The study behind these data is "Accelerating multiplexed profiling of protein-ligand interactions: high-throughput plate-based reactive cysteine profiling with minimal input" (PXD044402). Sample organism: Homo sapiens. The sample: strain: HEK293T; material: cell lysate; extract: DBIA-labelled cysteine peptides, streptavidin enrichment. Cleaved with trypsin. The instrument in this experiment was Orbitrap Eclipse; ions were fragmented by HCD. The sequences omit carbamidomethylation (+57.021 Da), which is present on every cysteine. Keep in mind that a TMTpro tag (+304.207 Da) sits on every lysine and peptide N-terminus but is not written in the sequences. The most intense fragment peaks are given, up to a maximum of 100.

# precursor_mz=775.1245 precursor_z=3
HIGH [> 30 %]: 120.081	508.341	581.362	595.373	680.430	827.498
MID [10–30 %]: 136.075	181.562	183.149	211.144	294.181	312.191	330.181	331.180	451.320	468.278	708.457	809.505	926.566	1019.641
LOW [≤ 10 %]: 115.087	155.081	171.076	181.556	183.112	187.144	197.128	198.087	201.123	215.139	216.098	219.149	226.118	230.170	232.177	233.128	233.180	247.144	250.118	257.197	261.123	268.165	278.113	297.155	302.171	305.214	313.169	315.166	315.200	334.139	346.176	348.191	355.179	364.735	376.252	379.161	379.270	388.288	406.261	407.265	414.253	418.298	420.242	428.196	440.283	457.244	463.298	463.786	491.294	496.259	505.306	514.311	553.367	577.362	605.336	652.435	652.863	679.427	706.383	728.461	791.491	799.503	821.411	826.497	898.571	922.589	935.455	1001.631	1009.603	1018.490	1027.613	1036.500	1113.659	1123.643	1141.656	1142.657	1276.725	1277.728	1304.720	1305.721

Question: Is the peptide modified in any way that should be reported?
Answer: The answer is no.

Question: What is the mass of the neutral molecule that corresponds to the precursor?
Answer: 2322.352 Da; that is (m/z − 1.00728) times 3.

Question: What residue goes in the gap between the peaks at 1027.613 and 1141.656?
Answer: Measured gap 114.043 versus residue mass 114.043: a match to asparagine (N).

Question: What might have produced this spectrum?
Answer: YIVFVTNYPLTISGK (prob. 0.99)

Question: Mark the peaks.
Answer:
120.081  Imm-F
136.075  Imm-Y
183.112  int(VT-H2O)
183.149  int(PL-CO)
187.144  int(LT-CO)
197.128  int(LT-H2O)
198.087  int(TN-H2O)
201.123  int(VT)
211.144  int(PL)
215.139  int(LT)
216.098  int(TN)
219.149  int(VF-CO)
233.128  int(YP-CO)
247.144  int(VF)
250.118  int(NY-CO)
261.123  int(YP)
278.113  int(NY)
294.181  int(PLT-H2O)
297.155  int(VTN-H2O)
302.171  int(TIS)
305.214  intact tag
312.191  int(PLT)
315.166  int(VTN)
330.181  int(FVT-H2O)
348.191  int(FVT)
379.161  int(TNY)
440.283  a1
451.320  y1
468.278  b1
508.341  y2
553.367  a2
577.362  y3-H2O
581.362  b2
595.373  y3
652.435  a3
680.430  b3
708.457  y4
791.491  y5-H2O
799.503  a4
809.505  y5
827.498  b4
898.571  a5
922.589  y6
926.566  b5
1001.631  y7-H2O
1009.603  b6-H2O
1019.641  y7
1027.613  b6
1113.659  a7
1123.643  b7-H2O
1141.656  b7
1142.657  b7 iso1
1276.725  a8
1277.728  a8 iso1
1304.720  b8